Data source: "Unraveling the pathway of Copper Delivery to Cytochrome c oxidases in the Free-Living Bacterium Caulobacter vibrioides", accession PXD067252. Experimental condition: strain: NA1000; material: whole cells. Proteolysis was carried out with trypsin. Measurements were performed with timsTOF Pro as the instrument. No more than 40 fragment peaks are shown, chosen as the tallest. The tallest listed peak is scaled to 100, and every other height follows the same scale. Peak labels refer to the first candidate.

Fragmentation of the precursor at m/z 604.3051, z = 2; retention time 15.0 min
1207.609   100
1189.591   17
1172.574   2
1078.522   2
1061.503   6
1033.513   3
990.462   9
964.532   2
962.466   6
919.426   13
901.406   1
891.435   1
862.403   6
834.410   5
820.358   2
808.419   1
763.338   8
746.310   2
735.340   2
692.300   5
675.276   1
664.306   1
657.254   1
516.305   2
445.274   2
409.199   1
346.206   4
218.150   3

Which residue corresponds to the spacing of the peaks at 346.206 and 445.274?
Gap of 99.068 observed, consistent with residue mass 99.068 for valine (V).

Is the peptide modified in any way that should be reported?
No.

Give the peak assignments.
218.150 y2
346.206 y4
445.274 y5
808.419 y8
692.300 b5
763.338 b6
862.403 b7
919.426 b8
990.462 b9
1061.503 b10
675.276 b5-NH3
746.310 b6-NH3
901.406 b8-H2O
664.306 a5
735.340 a6
834.410 a7
891.435 a8
962.466 a9
1207.609 parent

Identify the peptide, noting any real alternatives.
QDRYEAVGAAK, 99%